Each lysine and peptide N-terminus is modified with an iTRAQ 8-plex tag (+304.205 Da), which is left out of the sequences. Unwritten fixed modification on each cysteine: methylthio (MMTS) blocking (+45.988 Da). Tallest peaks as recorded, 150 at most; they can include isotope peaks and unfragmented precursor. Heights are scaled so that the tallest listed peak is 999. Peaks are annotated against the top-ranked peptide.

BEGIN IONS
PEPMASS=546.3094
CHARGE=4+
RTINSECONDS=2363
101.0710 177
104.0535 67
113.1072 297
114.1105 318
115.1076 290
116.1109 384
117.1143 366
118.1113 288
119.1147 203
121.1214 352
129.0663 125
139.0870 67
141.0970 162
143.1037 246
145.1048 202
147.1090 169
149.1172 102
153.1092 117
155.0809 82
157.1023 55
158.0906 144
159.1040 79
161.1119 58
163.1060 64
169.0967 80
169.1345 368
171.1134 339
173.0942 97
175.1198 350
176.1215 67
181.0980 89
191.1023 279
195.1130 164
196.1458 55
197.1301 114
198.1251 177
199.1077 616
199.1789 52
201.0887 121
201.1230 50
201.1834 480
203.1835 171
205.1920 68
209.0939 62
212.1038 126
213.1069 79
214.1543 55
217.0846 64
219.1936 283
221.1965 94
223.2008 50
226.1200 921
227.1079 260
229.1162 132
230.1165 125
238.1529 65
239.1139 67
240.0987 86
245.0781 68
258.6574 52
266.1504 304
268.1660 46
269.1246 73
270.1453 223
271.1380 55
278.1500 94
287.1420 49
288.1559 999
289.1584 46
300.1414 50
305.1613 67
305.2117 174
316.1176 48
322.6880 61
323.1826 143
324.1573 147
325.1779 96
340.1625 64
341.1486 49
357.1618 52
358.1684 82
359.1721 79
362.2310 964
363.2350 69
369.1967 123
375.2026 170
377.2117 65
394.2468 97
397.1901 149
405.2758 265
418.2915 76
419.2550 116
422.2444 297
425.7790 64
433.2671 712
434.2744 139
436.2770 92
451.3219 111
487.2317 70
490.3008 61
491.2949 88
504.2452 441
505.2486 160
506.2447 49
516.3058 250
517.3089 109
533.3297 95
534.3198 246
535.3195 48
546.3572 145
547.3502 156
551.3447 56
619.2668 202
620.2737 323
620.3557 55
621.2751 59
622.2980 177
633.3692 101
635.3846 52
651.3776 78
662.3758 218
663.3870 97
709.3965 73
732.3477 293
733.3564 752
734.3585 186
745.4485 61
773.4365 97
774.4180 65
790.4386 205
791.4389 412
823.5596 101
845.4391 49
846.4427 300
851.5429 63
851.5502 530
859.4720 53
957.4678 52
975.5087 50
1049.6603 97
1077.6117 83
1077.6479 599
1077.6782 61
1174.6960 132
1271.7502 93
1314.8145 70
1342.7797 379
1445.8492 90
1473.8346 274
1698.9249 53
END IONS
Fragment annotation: 191.1023 y(2), 288.1559 y(3), 709.3965 y(7), 362.2310 b(1), 419.2550 b(2), 851.5502 b(3), 1077.6479 b(5), 1174.6960 b(6), 1271.7502 b(7), 1342.7797 b(8), 1473.8346 b(9), 1698.9249 b(11), 173.0942 y(2)-H2O, 270.1453 y(3)-H2O, 823.5596 a(3), 1049.6603 a(5), 266.1504 int(PPA), 324.1573 int(PEP), 397.1901 int(PPAM), 622.2980 int(PPAMPQ), 101.0710 immonium Q, 104.0535 immonium M, 305.2117 tag ion, 113.1072 tag reporter, 114.1105 tag reporter, 115.1076 tag reporter, 116.1109 tag reporter, 117.1143 tag reporter, 118.1113 tag reporter, 119.1147 tag reporter, 121.1214 tag reporter, 289.1584 y(3) M+1, 363.2350 b(1) M+1
Call: GGKPEPPAMPQPVPTA, 99%
Mods: only the fixed ones; Calculated monoisotopic mass: 2181.2077 Da; Share of listed intensity explained: 34%; Bonds covered: 11 of 15; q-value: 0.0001; Taxon: Homo sapiens; Precursor neutral mass: 2181.208 Da; Order taken from the database: P4-E5, P10-Q11, P12-V13, T15-A16

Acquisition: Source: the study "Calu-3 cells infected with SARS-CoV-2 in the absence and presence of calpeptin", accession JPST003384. In terms of species, the sample is from Homo sapiens. The protease here was trypsin. The mass spectrometer used for acquisition was TripleTOF 5600.